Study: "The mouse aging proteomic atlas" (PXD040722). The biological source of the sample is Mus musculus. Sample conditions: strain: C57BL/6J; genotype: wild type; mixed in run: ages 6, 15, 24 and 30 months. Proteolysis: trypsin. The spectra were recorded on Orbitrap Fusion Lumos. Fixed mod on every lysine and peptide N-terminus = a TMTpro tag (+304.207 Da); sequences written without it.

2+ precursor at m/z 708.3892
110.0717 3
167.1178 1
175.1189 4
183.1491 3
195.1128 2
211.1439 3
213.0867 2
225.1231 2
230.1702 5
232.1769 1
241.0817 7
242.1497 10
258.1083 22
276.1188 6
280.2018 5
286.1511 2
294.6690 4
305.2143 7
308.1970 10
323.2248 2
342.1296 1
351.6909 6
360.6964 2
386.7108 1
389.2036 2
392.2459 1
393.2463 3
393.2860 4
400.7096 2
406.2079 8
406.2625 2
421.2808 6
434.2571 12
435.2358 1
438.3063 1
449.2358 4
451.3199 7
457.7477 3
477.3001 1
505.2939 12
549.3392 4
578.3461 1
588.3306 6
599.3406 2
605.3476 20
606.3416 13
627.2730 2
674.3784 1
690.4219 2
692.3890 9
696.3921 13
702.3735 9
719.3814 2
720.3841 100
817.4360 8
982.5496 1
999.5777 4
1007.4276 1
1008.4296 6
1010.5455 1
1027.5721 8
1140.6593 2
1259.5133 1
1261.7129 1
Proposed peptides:
  EATNPPIIQE (99%)
Formula: C56[13C]7H103N13[15N]2O21 | Theoretical neutral mass: 1414.7628 Da | Precursor error: +0.7 ppm | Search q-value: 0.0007 | Organism: Mus musculus | Cleavage: one end was not made by the enzyme | Order taken from the database: P6-I7, Q9-E10
Ions assigned:
167.1178 int. PP-CO
183.1491 int. PI-CO
195.1128 int. PP
211.1439 int. PI
242.1497 int. IQ
258.1083 y2-H2O
276.1188 y2
305.2143 intact tag
308.1970 int. PPI
389.2036 y3
406.2625 a1
421.2808 int. PPII
434.2571 b1
477.3001 a2
505.2939 b2
549.3392 int. PPIIQ
578.3461 a3
588.3306 b3-H2O
599.3406 y5
606.3416 b3
692.3890 a4
696.3921 y6
702.3735 b4-H2O
720.3841 b4
817.4360 b5
999.5777 a7
1010.5455 b7-NH3
1027.5721 b7
1140.6593 b8